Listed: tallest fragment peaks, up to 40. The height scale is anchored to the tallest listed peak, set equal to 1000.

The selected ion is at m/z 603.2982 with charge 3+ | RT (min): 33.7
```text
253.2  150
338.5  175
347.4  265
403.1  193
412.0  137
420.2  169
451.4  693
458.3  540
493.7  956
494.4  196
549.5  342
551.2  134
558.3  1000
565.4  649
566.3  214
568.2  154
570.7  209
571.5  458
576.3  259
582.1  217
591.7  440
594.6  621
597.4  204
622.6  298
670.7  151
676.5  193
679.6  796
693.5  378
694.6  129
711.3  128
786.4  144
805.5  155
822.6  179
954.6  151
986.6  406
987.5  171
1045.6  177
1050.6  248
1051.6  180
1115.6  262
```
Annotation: y1 +K[TMTpro] (451.4), y2 +N (565.4), y3 +Q (693.5), y4 +E (822.6), y4++ (412.0), y7++ +M[Oxidation]GA (549.5), b1 +[TMTpro]-D (420.2), b4 +SGM[Oxidation] (711.3), b6++ +M[Oxidation]G (458.3), b7 +A (986.6), b7++ (493.7), b8 +E (1115.6), b8++ (558.3), b10++ +QN (679.6), y3-NH3 (676.5), y4-NH3 (805.5), b9++ or y8++ (622.6), p-H2O+++ (597.4), y2 iso1 (566.3), y3 iso1 (694.6), b7 iso1 (987.5)
Suggested sequence: [TMTpro]-DSGM[Oxidation]M[Oxidation]GAEQNK[TMTpro]
ID confidence: near certain, 99%
Other contenders: nothing close
Modifications: a TMTpro tag on the N-terminus, oxidation on M4, oxidation on M5 and a TMTpro tag on K11
Share of listed intensity explained: 64%
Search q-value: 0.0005
Observed mass: 1806.873 Da
Residues the ladder does not order: S2-M4, M5-G6

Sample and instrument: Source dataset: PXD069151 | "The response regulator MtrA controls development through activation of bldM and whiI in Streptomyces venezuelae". Material from Streptomyces venezuelae was analysed. Experimental condition: strain: NRRL B-65442; material: mycelium from agar colonies; time: 5 days; mixed channels: wild type and mtrA deletion, each on MYM agar and R2YE agar; genome: NZ_CP018074.1. The proteins underwent trypsin digestion. Acquisition details: instrument Orbitrap Eclipse, fragmentation CID. Fragment masses are of low resolution, good to about 0.5 m/z.